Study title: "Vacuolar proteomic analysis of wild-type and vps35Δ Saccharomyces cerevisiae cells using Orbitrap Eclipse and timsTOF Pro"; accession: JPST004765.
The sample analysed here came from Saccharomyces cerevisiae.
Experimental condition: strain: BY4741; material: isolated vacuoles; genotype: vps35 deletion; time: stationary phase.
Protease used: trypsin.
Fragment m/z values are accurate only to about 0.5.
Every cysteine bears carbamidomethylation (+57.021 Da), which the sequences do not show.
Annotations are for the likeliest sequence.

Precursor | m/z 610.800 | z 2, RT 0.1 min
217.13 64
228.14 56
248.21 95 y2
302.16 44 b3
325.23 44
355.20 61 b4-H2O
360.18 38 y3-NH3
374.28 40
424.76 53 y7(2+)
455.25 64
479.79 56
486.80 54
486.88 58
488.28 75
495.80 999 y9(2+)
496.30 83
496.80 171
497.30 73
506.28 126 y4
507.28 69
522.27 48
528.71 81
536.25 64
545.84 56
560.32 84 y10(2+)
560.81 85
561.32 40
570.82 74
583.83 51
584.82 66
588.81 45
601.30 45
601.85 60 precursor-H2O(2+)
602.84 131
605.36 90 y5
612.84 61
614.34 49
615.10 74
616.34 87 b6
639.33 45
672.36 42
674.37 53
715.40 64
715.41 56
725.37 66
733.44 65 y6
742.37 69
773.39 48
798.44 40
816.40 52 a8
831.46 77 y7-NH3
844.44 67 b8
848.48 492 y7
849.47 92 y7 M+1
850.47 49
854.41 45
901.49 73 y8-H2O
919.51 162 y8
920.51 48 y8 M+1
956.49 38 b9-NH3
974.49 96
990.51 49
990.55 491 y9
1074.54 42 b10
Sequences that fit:
- TEAAN[+0.9840]KVEETK - 90%
Chemical formula: C50H85N13O22 | Theoretical neutral mass: 1219.5932 Da | Explained intensity: 57% | Bonds covered: 10 of 10 | Source protein: Protein ZEO1 (ZEO1, Q08245) | Residues: 71-81 | Organism: Saccharomyces cerevisiae | Neutral mass: 1219.585 Da